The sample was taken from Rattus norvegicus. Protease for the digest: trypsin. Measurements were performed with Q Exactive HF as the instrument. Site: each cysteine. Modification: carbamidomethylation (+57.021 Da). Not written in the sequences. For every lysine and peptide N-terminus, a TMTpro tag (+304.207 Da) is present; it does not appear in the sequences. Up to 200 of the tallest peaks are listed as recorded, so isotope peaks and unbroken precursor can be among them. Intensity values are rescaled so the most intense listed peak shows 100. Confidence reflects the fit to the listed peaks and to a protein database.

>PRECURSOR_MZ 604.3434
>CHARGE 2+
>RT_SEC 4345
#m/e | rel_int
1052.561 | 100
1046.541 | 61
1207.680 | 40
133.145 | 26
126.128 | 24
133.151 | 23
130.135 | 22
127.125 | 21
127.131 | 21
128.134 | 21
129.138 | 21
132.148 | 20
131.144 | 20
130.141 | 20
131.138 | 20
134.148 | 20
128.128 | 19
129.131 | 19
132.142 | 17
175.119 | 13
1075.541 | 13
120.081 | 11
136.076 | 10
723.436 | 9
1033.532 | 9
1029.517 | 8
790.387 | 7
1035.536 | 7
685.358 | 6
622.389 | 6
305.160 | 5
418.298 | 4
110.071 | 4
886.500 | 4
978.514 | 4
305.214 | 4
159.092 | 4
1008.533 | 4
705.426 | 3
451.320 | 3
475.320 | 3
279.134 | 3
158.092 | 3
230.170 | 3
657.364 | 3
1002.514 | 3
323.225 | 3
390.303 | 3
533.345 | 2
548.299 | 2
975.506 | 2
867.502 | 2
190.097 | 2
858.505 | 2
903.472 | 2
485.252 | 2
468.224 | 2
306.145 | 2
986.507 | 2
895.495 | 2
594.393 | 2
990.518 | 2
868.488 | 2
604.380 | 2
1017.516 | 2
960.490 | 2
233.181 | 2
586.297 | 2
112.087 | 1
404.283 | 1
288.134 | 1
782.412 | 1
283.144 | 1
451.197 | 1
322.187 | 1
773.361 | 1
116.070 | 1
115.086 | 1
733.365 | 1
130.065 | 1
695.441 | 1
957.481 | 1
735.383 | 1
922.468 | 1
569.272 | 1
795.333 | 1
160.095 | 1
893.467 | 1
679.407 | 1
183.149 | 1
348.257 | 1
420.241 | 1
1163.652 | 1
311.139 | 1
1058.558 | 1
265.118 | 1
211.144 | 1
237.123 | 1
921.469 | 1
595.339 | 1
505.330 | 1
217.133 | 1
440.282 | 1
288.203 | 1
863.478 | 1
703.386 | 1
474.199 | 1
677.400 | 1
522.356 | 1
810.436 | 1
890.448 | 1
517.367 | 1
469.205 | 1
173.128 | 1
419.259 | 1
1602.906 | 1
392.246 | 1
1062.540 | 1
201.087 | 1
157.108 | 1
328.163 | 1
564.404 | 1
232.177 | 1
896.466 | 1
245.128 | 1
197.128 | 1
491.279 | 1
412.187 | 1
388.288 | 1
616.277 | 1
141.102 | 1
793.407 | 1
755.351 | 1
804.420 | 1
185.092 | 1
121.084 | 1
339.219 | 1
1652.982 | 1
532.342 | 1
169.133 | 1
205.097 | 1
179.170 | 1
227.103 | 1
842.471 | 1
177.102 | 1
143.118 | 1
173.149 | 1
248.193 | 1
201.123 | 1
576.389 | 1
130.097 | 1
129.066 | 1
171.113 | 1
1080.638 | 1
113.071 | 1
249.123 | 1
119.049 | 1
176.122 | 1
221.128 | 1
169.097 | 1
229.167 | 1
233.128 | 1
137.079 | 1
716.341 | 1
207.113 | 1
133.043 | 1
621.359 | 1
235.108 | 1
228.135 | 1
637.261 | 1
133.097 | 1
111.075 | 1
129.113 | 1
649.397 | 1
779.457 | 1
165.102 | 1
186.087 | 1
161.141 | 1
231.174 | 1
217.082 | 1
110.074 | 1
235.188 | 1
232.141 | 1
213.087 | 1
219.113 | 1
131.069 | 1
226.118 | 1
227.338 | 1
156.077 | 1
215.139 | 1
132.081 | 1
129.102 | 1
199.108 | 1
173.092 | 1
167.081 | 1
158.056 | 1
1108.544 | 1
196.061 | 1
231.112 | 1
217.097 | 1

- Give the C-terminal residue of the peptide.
  R, that is, arginine.

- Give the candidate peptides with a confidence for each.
  * IGFTYFR (99%)

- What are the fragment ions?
  175.119 -> y1, 322.187 -> y2, 485.252 -> y3, 586.297 -> y4, 733.365 -> y5, 790.387 -> y6, 418.298 -> b1, 475.320 -> b2, 622.389 -> b3, 723.436 -> b4, 886.500 -> b5, 157.108 -> y1-H2O, 158.092 -> y1-NH3, 305.160 -> y2-NH3, 468.224 -> y3-NH3, 569.272 -> y4-NH3, 716.341 -> y5-NH3, 773.361 -> y6-NH3, 705.426 -> b4-H2O, 868.488 -> b5-H2O, 390.303 -> a1, 594.393 -> a3, 695.441 -> a4, 858.505 -> a5, 595.339 -> parent-H2O^2, 1207.680 -> parent, 288.134 -> int(GFT-H2O), 306.145 -> int(GFT), 412.187 -> int(FTY), 469.205 -> int(GFTY), 112.087 -> R-NH3 immonium, 120.081 -> F immonium, 129.113 -> R immonium, 136.076 -> Y immonium, 305.214 -> tag ion, 126.128 -> reporter ion, 127.125 -> reporter ion, 127.131 -> reporter ion, 128.128 -> reporter ion, 128.134 -> reporter ion, 129.131 -> reporter ion, 129.138 -> reporter ion, 130.135 -> reporter ion, 130.141 -> reporter ion, 131.138 -> reporter ion, 131.144 -> reporter ion, 132.142 -> reporter ion, 132.148 -> reporter ion, 133.145 -> reporter ion, 133.151 -> reporter ion, 134.148 -> reporter ion, 121.084 -> F immonium isotope, 137.079 -> Y immonium isotope, 176.122 -> y1 isotope

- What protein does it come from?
  Rho-associated protein kinase 2 (Rock2, Q62868), residues 411 to 417.